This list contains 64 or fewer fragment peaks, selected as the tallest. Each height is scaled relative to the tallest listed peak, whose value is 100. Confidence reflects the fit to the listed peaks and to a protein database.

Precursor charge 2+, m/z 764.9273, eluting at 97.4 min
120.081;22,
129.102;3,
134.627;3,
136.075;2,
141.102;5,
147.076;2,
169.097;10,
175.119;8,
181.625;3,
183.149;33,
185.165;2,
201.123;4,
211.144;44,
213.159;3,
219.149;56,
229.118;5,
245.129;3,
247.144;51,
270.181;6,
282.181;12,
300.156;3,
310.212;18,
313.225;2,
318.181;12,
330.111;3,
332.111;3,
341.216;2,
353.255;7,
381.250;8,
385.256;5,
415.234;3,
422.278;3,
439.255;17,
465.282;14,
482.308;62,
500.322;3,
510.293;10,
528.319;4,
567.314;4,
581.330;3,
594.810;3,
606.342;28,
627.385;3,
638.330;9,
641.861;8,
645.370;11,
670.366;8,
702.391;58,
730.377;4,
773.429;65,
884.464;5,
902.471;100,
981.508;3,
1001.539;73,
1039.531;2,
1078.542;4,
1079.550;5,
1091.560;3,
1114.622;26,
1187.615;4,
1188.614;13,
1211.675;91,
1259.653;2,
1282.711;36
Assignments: 175.12 [y_1 +R] | 385.26 [y_3 +PL] | 482.31 [y_4 +P] | 645.37 [y_5 +Y] | 702.39 [y_6 +G] | 773.43 [y_7 +A] | 902.47 [y_8 +E] | 1001.54 [y_9 +V] | 1114.62 [y_10 +L] | 1211.68 [y_11 +P] | 606.34 [y_11^2] | 1282.71 [y_12 +A] | 641.86 [y_12^2] | 247.14 [b_2 +FV] | 318.18 [b_3 +A] | 415.23 [b_4 +P] | 528.32 [b_5 +L] | 627.39 [b_6 +V] | 465.28 [y_4-NH3] | 884.46 [y_8-H2O] | 219.15 [a_2] | 500.32 [a_5] | 141.10 [internal AP-CO] | 169.10 [internal AP] | 183.15 [internal PL-CO] | 185.17 [internal LV-CO] | 201.12 [internal VE-CO] | 211.14 [internal PL] | 213.16 [internal LV] | 229.12 [internal VE] | 282.18 [internal APL] | 300.16 [internal VEA] | 310.21 [internal PLV] | 381.25 [internal VAPL] | 439.26 [internal PLVE] | 510.29 [internal PLVEA] | 567.31 [internal PLVEAG] | 120.08 [immonium F] | 136.08 [immonium Y]
Peptide matches:
1. FVAPLVEAGYPPLR 0.99
Chemical formula: C74H113N17O18 | Monoisotopic mass: 1527.8449 Da | Mass error: -3.2 ppm | Matched intensity: 90% | Cleavages seen: 11 of 13 | From protein: DEAD-box ATP-dependent RNA helicase 35 (RH35, Q9LU46) | Location: 245-258 | Neutral mass: 1527.840 Da | Cleavage: one end was not made by the enzyme | Residues whose order the peaks leave open: F1-V2, P12-L13

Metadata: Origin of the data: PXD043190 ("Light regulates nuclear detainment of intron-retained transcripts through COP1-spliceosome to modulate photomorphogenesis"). The sample is from Arabidopsis thaliana. The sample: genotype: DCS2 overexpression (YFP tag); treatment: immunoprecipitation bait DCS2 (YFP tag). The digestion used trypsin. Spectra were recorded on Orbitrap Fusion using HCD fragmentation.